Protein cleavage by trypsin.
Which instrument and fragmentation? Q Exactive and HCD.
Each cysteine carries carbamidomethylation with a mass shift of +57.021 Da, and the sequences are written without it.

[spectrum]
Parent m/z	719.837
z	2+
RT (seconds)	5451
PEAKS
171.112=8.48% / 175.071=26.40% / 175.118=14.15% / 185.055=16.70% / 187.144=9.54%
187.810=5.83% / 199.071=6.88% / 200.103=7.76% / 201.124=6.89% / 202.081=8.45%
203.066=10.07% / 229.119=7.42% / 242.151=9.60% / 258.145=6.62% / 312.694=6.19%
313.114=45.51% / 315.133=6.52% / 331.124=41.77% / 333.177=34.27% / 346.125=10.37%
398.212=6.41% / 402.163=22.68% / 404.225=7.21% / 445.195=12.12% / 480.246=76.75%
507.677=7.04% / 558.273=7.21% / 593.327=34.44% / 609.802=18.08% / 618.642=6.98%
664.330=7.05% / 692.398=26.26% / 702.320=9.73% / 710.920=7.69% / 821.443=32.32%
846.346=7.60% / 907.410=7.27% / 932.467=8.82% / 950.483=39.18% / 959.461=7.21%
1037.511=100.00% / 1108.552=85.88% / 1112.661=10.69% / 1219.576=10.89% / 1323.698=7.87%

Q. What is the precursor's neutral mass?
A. Computed: 1437.659 Da. Method: (m/z − 1.00728) × 2.

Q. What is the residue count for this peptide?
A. 13 residues.

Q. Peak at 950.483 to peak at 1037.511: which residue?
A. Taking the difference yields 87.028, in agreement with serine (S), residue mass 87.032.

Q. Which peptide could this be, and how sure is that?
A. DSQASEEVIFGEK [0.99]

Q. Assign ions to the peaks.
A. 333.177 is y3 | 480.246 is y4 | 593.327 is y5 | 692.398 is y6 | 821.443 is y7 | 950.483 is y8 | 1037.511 is y9 | 1108.552 is y10 | 203.066 is b2 | 331.124 is b3 | 402.163 is b4 | 846.346 is b8 | 258.145 is y2-H2O | 932.467 is y8-H2O | 1219.576 is y11-NH3 | 609.802 is y11-H2O++ | 185.055 is b2-H2O | 313.114 is b3-H2O | 175.071 is a2 | 200.103 is internal QA | 201.124 is internal EV-CO | 229.119 is internal EV | 346.125 is internal SEE | 445.195 is internal SEEV

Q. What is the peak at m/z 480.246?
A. m/z 480.246 corresponds to y4, i.e. the last 4 residues (FGEK), charge 1+.

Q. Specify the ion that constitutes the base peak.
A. It is y9 at m/z 1037.511: the last 9 residues (SEEVIFGEK), charge 1+.

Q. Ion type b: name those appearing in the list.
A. b2, b3, b4 and b8.